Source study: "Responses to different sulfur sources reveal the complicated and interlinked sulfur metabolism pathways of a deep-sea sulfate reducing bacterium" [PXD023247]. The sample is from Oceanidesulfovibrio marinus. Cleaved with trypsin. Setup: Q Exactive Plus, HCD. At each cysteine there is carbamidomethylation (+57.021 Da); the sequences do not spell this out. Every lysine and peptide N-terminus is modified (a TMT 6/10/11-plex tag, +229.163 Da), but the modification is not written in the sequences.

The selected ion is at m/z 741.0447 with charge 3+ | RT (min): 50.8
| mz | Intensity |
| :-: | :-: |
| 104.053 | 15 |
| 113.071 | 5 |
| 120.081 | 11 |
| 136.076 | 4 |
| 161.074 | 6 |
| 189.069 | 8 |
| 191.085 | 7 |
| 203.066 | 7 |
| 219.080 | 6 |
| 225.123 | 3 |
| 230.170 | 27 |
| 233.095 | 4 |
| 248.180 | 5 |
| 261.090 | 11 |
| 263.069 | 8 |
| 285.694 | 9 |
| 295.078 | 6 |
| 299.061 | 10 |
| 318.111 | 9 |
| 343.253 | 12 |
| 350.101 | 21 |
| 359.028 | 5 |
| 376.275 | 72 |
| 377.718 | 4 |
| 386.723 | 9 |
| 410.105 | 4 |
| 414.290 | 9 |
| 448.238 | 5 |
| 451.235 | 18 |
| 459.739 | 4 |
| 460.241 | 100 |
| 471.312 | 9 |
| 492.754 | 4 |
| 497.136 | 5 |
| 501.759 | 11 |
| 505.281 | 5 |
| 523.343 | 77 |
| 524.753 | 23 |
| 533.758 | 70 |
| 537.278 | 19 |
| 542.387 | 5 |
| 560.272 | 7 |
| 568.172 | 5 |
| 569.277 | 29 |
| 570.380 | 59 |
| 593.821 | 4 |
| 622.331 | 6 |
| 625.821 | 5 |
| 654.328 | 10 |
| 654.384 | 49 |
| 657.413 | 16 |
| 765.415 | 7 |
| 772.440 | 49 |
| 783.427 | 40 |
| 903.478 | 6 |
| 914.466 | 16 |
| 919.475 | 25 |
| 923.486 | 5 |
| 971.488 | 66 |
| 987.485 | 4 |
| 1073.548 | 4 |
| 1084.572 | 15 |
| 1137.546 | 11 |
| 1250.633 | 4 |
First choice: IAGVSDM(ox)M(ox)ALGMEMFK - near certain, 99%
Modified residues: oxidation on M7 and oxidation on M8; Precursor error: +2.4 ppm; Matched intensity: 64%; Bonds covered: 14 of 15; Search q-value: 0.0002; From protein: inorganic diphosphatase (DQK91_20870, A0A6M4XCM7); Position in protein: 169-184; Species: Oceanidesulfovibrio marinus; Order not shown by the fragments: M8-A9
Peak assignments:
imm. M: 104.053
imm. F: 120.081
internal-GM-CO: 161.074
internal-GM: 189.069
internal-M(ox)A-CO: 191.085
internal-SD: 203.066
internal-M(ox)A: 219.080
whole tag: 230.170
internal-ME-CO: 233.095
internal-ME: 261.090
internal-DM(ox): 263.069
internal-M(ox)M(ox): 295.078
internal-GME: 318.111
b1: 343.253
internal-SDM(ox): 350.101
y1: 376.275
internal-DM(ox)M(ox): 410.105
b2: 414.290
b3: 471.312
internal-SDM(ox)M(ox): 497.136
y2: 523.343
a4: 542.387
b4: 570.380
y3: 654.384
b5: 657.413
y4-H2O: 765.415
b6: 772.440
y4: 783.427
y5: 914.466
b7: 919.475
y6: 971.488
b9-CH4SO: 1073.548
y7: 1084.572
b9: 1137.546
b10: 1250.633